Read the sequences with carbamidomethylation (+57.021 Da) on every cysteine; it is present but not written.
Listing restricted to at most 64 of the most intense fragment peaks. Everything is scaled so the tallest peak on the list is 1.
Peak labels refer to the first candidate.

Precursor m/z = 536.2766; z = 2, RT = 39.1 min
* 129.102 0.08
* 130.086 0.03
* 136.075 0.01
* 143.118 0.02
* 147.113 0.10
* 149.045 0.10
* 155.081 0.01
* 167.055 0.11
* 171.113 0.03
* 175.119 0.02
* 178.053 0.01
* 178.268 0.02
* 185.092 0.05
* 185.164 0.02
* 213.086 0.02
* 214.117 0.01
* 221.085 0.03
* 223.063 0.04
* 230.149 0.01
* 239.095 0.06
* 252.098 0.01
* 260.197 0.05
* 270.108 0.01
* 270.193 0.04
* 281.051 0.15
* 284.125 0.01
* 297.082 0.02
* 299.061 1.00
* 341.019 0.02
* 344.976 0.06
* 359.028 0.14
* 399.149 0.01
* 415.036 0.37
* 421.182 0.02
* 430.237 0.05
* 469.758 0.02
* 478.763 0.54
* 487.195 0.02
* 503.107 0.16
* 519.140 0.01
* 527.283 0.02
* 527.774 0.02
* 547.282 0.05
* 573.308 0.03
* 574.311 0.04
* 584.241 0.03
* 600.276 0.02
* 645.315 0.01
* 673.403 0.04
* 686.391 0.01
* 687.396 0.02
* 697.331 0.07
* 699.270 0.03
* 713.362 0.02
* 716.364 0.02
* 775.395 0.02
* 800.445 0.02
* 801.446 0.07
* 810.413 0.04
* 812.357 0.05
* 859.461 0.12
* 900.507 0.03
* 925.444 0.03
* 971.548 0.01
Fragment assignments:
- 129.102: y1-H2O
- 130.086: y1-NH3
- 136.075: immonium Y
- 147.113: y1
- 185.092: a2
- 213.086: b2
- 252.098: b3-H2O
- 260.197: y2
- 270.108: b3
- 284.125: int. PGE
- 399.149: b4
- 421.182: int. PGEH
- 430.237: y7^2
- 469.758: y8-H2O^2
- 478.763: y8^2
- 487.195: int. GEHY
- 673.403: y5
- 697.331: int. PGEHYI
- 699.270: b6
- 812.357: b7
- 859.461: y7
- 925.444: b8
Likeliest peptide: DPGEHYIIK (confidence 0.99)
Chemical formula: C49H74N12O15; Calculated mass: 1070.5397 Da; Precursor mass error: -0.9 ppm; Intensity explained: 32%; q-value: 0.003; Protein: Arginase-1 (Arg1, Q61176); Position in protein: 183-191; Taxon: Mus musculus; Measured neutral mass: 1070.539 Da; Specificity: one end was not made by the enzyme; Order not fixed by the main ion series: H5-Y6

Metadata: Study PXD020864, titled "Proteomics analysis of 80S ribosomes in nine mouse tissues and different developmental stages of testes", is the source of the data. The sample was sourced from Mus musculus. Sample details: material: liver; time: adult; extract: 80S ribosome (monosome) proteins. The protease here was trypsin. Fragmentation was carried out by HCD, with Orbitrap Fusion Lumos as the instrument.